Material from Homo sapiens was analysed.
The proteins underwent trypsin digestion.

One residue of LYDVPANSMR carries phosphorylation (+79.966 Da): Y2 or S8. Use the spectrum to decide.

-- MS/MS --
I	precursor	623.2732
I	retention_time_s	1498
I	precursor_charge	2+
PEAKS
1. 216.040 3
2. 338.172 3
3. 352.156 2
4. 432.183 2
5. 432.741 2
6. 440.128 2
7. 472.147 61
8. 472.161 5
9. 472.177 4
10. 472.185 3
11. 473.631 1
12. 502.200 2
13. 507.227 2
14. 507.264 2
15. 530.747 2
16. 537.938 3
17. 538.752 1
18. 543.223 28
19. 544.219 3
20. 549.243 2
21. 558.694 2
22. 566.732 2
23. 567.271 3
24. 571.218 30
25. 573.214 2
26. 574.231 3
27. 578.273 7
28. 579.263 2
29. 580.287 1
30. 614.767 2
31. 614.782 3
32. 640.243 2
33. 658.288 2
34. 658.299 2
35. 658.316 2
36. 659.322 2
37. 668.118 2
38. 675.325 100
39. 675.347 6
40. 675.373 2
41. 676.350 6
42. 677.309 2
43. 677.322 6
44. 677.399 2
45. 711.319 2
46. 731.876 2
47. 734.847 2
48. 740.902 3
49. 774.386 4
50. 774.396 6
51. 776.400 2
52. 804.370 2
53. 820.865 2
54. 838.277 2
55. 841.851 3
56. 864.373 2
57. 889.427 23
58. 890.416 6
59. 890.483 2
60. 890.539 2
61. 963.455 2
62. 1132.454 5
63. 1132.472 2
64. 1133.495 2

Y2 bears the modification, and the peptide is LY(ph)DVPANSMR. On the basis of b(3) at 472.147, b(4) at 571.218 and y(6) at 675.325, the site that fits is Y2, not S8.

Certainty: high, 99%
Fragment assignments: [(507.227, "y(4)"), (578.273, "y(5)"), (675.325, "y(6)"), (338.172, "y(6)++"), (774.396, "y(7)"), (889.427, "y(8)"), (1132.454, "y(9)"), (566.732, "y(9)++"), (472.147, "b(3)"), (571.218, "b(4)"), (658.299, "y(6)-NH3"), (543.223, "a(4)"), (614.767, "parent-NH3++")]